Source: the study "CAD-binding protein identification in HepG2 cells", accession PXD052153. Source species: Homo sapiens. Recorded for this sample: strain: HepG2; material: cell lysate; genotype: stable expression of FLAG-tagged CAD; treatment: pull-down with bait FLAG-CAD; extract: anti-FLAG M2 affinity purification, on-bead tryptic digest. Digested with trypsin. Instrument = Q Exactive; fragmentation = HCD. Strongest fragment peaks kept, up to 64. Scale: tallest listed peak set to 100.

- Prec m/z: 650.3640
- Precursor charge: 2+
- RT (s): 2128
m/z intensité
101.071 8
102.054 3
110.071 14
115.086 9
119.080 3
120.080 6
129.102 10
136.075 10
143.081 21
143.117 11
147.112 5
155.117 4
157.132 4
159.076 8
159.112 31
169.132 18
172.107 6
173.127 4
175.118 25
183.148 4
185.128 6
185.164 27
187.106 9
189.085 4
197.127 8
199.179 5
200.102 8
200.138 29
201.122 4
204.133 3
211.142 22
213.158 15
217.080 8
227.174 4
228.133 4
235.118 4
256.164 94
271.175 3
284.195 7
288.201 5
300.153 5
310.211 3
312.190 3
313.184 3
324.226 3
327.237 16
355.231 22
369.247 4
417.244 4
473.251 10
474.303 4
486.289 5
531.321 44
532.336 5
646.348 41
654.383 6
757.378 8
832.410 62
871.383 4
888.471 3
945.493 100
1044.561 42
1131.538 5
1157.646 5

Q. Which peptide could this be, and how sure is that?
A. AALVLE[Carbamidomethyl]DGSVLR (0.90)

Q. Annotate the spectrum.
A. a2 (115.086), b2 (143.081), int AL-CO (157.132), int SV-CO (159.112), y1 (175.118), int AL (185.128), int LV-CO (185.164), int SV (187.106), int LV (213.158), b3 (256.164), y2-NH3 (271.175), int ALV (284.195), y2 (288.201), int LE[Carbamidomethyl] (300.153), a4 (327.237), b4 (355.231), y8^2 (473.251), y4 (474.303), y5 (531.321), y6 (646.348), b6 (654.383), y7 (832.410), y8 (945.493), y9 (1044.561), y10 (1157.646)

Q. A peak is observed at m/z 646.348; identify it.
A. The peak at m/z 646.348 is assigned to y6, which represents the last 6 residues (DGSVLR), charge 1+.

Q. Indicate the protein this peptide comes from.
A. Multifunctional protein CAD (CAD, P27708), residues 2 to 13.

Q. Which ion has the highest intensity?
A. m/z 945.493 represents y8, namely the last 8 residues (LEDGSVLR), charge 1+.

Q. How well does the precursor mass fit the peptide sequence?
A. Calculated m/z 650.3670 implies an error of -4.6 ppm.